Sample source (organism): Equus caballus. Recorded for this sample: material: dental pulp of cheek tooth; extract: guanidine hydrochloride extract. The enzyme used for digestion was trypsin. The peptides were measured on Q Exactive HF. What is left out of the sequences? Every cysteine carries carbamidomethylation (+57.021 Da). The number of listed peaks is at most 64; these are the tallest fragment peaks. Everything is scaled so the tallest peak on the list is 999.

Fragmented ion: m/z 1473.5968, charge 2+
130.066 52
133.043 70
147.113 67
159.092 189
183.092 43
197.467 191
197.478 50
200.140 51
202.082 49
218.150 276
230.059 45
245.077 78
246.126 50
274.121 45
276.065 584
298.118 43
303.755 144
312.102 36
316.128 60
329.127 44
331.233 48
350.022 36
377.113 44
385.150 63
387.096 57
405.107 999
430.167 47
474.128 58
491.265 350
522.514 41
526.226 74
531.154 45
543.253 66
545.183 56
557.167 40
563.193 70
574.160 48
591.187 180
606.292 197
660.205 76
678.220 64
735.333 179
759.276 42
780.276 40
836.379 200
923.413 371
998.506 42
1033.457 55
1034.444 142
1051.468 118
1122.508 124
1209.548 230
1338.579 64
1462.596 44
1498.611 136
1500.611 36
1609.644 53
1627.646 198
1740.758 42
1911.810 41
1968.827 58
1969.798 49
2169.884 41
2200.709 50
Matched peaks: a1 at 133.043; y1 at 147.113; imm W at 159.092; y2-H2O at 200.140; int(NS) at 202.082; y2 at 218.150; int(DE) at 245.077; int(WS) at 274.121; b2 at 276.065; int(EW-H2O) at 298.118; int(EW) at 316.128; y3 at 331.233; a3 at 377.113; b3-H2O at 387.096; b3 at 405.107; y4 at 491.265; a4 at 563.193; b4 at 591.187; y5 at 606.292; b5-H2O at 660.205; b5 at 678.220; y6 at 735.333; b6-H2O at 759.276; y7 at 836.379; y8 at 923.413; y9-H2O at 1033.457; y9-NH3 at 1034.444; y9 at 1051.468; y10 at 1122.508; y11 at 1209.548; y12 at 1338.579; y13 at 1498.611; y14-H2O at 1609.644; y14 at 1627.646; y15 at 1740.758; y17 at 1911.810; y18 at 1968.827; y20 at 2169.884
Suggested sequence: CDEWSVNSGGNIECESAQSTEDCIAK
Confidence: very strong, 99%
Mods: only the fixed ones | Calculated mass: 2945.1750 Da | Precursor error: +1.4 ppm | Matched intensity: 79% | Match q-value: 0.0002 | Order not fixed by the main ion series: C1-D2, N7-S8, G10-N11